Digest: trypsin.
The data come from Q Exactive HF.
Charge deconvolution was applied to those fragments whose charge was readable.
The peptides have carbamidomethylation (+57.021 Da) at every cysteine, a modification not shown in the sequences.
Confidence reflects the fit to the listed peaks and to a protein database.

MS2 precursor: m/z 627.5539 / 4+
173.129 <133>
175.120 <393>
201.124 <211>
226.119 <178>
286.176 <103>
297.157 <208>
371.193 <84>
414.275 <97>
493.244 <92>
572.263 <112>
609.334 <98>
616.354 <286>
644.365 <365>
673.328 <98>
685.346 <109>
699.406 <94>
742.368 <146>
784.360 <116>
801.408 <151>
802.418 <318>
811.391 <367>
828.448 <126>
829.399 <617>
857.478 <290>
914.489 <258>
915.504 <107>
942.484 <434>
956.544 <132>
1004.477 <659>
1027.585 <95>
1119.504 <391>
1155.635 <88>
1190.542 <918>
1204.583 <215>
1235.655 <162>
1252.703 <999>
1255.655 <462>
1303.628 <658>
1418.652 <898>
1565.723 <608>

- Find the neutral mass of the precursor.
  Using (m/z − 1.00728) × 4, the mass is 2506.186 Da.

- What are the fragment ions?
  y1 at 175.120; y5 at 616.354; y7 at 802.418; y9 at 1004.477; y10 at 1119.504; y11 at 1190.542; y12 at 1303.628; y13 at 1418.652; y14 at 1565.723; b5 at 572.263; b6 at 685.346; b7 at 742.368; b8 at 829.399; b9 at 942.484; b11 at 1204.583; b8-H2O at 811.391; a8 at 801.408; a9 at 914.489; int SL-CO at 173.129; int SL at 201.124

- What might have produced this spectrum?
  - SCRPALGSLFDIADSDADGRLDR: 99%